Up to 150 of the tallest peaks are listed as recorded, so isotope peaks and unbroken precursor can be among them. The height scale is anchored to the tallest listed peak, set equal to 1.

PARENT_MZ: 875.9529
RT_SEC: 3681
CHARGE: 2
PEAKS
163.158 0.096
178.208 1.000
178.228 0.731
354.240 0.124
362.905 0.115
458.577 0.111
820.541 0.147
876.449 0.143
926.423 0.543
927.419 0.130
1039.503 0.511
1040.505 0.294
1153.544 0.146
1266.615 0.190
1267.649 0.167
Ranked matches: {"IEK(gg)NILSSADYVER": 0.60}
Identified fragments:
926.423 y8+
927.419 y8+ M+1
1039.503 y9+
1040.505 y9+ M+1
1266.615 y11+

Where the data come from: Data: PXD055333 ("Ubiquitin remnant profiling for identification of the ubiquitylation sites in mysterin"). Organism of origin: Homo sapiens. The study maps ubiquitylation sites in the ubiquitin ligase mysterin by ubiquitin remnant (K-ε-GG) profiling. HEK293T cells transiently expressed FLAG-tagged wild-type mysterin or its RING finger, RZ finger, ATPase, or combined mutants, or an empty mock control, each in duplicate. Recorded for this sample: strain: HEK293T; material: cells; extract: K-ε-GG ubiquitin remnant peptide enrichment. Proteins were subjected to digestion with trypsin. Tandem mass spectra were obtained on Orbitrap Fusion Lumos by means of HCD fragmentation.